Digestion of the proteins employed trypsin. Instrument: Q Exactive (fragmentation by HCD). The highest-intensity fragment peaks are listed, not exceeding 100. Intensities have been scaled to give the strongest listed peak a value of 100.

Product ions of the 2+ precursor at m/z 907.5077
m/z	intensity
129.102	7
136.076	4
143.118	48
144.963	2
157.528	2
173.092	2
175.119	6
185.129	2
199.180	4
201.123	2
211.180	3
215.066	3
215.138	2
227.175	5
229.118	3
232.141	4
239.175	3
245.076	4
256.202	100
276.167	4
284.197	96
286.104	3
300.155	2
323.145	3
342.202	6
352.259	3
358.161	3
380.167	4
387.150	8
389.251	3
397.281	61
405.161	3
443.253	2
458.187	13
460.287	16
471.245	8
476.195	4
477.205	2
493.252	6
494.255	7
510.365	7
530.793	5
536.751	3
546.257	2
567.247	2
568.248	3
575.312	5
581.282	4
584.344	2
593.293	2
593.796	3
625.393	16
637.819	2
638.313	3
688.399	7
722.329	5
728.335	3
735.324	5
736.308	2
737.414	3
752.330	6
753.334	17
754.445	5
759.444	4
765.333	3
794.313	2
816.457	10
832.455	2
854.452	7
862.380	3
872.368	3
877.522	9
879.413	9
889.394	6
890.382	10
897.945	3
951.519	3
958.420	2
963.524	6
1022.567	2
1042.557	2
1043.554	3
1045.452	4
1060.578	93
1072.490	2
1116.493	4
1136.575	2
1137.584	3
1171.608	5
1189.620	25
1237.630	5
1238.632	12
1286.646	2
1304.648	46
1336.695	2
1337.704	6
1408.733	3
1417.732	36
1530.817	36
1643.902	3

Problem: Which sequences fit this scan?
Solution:
1. [+57.0215]-LLLLDEPFGALDALTR (prob. 0.85)

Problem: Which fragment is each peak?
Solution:
  175.119 y1
  276.167 y2
  389.251 y3
  460.287 y4
  575.312 y5
  688.399 y6
  816.457 y8
  963.524 y9
  1060.578 y10
  530.793 y10^2
  1189.620 y11
  1304.648 y12
  1417.732 y13
  1530.817 y14
  1643.902 y15
  284.197 b2
  397.281 b3
  510.365 b4
  625.393 b5
  1043.554 y10-NH3
  1171.608 y11-H2O
  1286.646 y12-H2O
  143.118 a1
  256.202 a2
  185.129 int. AL
  199.180 int. LL-CO
  201.123 int. LD-CO
  215.138 int. LT
  227.175 int. LL
  229.118 int. LD
  245.076 int. DE
  300.155 int. ALD
  342.202 int. LLD
  358.161 int. LDE
  471.245 int. LLDE

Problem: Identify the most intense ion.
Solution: That peak, m/z 256.202, is a2: the first 2 residues (LL), charge 1+, minus CO.

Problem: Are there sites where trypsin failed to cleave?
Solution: The peptide contains none.